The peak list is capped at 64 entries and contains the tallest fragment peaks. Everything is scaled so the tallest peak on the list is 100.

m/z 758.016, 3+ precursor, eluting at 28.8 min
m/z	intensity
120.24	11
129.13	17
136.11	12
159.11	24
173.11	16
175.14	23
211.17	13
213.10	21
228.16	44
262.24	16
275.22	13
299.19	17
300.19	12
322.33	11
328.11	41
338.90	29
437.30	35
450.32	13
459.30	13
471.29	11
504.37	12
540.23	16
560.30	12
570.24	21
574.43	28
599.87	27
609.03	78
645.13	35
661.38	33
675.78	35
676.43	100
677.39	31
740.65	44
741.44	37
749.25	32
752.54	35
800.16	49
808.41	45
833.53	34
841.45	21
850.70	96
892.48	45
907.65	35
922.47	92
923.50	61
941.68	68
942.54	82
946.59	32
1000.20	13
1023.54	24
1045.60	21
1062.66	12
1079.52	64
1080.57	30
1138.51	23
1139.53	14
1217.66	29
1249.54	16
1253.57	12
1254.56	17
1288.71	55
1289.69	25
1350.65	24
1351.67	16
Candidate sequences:
1. RSQSTTFNPDDMSEPEFKR (confidence 99%)
Molecular formula: C95H146N28O35S
Matched intensity: 37%
Cleavages seen: 12 of 18
Protein match: Liprin-beta-1 (Ppfibp1, Q8C8U0)
Location: 557-575
Protein's organism: Mus musculus
Neutral mass: 2271.026 Da
Residues the ladder does not order: R1-S4, S13-E14, P15-E16, F17-K18
Annotation: 120.24 immonium F, 129.13 a1, 175.14 y1, 338.90 y5²⁺, 450.32 y3, 459.30 b4, 560.30 b5, 570.24 y9²⁺, 661.38 b6, 675.78 y11²⁺, 676.43 y5, 677.39 y5 isotope, 808.41 b7, 892.48 y7, 907.65 y15²⁺, 922.47 b8, 923.50 b8 isotope, 1023.54 y8, 1138.51 y9, 1139.53 y9 isotope, 1249.54 b11, 1253.57 y10, 1350.65 y11, 1351.67 y11 isotope

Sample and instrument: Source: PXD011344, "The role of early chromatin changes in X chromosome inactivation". Taxonomy: Mus musculus. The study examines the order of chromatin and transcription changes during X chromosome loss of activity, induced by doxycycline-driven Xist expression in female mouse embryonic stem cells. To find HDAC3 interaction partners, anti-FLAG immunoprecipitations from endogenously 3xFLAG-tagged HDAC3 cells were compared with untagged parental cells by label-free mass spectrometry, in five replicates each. Experimental condition: strain: TX1072 female embryonic stem cell line or derived clone; material: embryonic stem cell nuclear extract; extract: anti-FLAG immunoprecipitation, on-bead digest. Proteins were digested with trypsin. Instrument and fragmentation method: Orbitrap Fusion, HCD. The fragment scans are low resolution (about ±0.5 m/z).